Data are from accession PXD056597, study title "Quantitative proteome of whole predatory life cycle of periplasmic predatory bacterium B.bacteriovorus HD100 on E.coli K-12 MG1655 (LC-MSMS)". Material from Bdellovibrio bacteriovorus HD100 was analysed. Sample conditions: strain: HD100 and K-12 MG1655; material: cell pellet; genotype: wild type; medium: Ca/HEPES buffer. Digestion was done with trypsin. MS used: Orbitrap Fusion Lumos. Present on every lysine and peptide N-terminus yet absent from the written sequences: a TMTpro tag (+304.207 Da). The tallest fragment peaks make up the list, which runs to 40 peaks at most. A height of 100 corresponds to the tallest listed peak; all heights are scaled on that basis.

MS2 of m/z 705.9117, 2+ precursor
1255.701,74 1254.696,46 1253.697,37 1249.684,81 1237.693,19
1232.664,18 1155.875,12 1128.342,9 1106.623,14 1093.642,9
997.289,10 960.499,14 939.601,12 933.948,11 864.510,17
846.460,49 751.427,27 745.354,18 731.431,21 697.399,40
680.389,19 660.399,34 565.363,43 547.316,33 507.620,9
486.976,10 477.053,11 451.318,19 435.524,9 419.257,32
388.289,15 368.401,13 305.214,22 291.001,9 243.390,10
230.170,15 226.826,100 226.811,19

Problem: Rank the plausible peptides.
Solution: NQLADNK
Certainty: 0.99

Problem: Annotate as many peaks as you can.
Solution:
846.460	b5
565.363	y2
697.399	parent-17^2
660.399	b3
547.316	b2
419.257	b1
751.427	y4
305.214	intact tag
731.431	b4
451.318	y1
680.389	y3
864.510	y5
960.499	b6

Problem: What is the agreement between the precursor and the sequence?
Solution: m/z calculated: 705.9135. Resulting error: -2.5 ppm.

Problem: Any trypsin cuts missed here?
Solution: None were missed.

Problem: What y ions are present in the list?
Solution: y1, y2, y3, y4 and y5.

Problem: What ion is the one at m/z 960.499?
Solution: The peak at m/z 960.499 belongs to b6, i.e. the first 6 residues (NQLADN), charge 1+.